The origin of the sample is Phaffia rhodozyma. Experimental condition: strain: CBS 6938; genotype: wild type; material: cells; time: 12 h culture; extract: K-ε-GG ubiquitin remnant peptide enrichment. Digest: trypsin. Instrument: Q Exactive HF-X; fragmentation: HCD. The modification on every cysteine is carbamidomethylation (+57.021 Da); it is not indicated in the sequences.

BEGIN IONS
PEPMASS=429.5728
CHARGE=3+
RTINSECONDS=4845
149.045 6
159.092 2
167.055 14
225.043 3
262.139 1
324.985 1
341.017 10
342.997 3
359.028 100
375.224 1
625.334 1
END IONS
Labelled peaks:
y4++	262.139
Top candidate: AVMHLLVNFSR (prob. 0.60)
Neutral mass: 1285.697 Da